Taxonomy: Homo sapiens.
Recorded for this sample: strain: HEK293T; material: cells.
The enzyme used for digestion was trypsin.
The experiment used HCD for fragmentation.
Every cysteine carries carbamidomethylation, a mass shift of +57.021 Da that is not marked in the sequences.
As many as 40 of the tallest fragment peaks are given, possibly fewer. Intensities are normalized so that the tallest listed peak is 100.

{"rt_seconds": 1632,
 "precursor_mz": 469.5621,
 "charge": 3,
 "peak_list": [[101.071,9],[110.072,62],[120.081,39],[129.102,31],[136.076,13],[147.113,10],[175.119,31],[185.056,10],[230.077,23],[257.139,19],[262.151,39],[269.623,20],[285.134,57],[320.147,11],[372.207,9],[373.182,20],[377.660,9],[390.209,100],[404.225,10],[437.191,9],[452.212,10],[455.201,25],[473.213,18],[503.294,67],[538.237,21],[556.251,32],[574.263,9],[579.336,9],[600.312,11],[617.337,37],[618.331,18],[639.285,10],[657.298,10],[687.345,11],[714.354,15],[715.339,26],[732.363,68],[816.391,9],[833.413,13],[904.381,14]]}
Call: HFSTTTN(deam)NIQSR (90%) / HFSTTTNN(deam)IQSR (10%)
Formula: C58H91N19O22 | Theoretical neutral mass: 1405.6586 Da | Cleavages seen: 9 of 11 | Source protein: Transcription initiation factor TFIID subunit 6 (TAF6, P49848) | Residues: 343-354 | Protein's organism: Homo sapiens | Neutral mass: 1405.664 Da
Marked peaks under the best match: 390.209 = y3, 732.363 = y6, 503.294 = y4, 110.072 = immonium H, 285.134 = b2, 120.081 = immonium F, 262.151 = y2, 617.337 = y5, 556.251 = b5-H2O, 175.119 = y1, 715.339 = y6-NH3, 455.201 = b4-H2O, 230.077 = internal-N(deam)N, 373.182 = y3-NH3, 257.139 = a2, 473.213 = b4, 714.354 = y6-H2O, 904.381 = b8, 833.413 = y7, 600.312 = y5-NH3, 657.298 = b6-H2O, 101.071 = immonium Q, 816.391 = y7-NH3, 574.263 = b5